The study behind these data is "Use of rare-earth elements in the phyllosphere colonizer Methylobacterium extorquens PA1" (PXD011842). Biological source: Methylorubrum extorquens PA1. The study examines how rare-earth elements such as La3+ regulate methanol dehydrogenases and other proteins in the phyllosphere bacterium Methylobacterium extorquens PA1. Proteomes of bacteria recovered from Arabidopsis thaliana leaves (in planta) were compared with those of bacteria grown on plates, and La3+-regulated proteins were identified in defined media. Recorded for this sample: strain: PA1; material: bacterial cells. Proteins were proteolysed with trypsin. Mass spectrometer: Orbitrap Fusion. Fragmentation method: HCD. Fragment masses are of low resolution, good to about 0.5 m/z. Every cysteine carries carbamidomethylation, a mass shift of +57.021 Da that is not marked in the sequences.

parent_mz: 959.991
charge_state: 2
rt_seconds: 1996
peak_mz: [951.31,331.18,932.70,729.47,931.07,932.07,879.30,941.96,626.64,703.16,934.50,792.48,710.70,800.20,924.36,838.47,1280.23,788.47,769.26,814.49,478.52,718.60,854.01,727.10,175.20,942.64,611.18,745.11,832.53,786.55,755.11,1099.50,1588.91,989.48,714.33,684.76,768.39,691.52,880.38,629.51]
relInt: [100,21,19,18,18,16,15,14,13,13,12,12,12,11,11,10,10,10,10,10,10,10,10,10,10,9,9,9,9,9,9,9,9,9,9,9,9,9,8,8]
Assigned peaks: y1 +R 175.20; y2 +R 331.18; y6 729.47; y14 2+ 745.11; b17 1588.91; b9-NH3 or y15 2+ 788.47; parent-H2O 2+ 951.31
Candidate sequences:
* GKGTSIGFGASVQAPDDRR (0.90)
Molecular formula: C80H131N27O28
Monoisotopic mass: 1917.9657 Da
Bonds covered: 4 of 18
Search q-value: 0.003
Source protein: ATP-dependent Clp protease ATP-binding subunit ClpX (clpX, A9W5F6)
Taxon: Methylorubrum extorquens
Neutral mass: 1917.967 Da
Stretches of unproven order: G1-S5, I6-Q13, A14-D17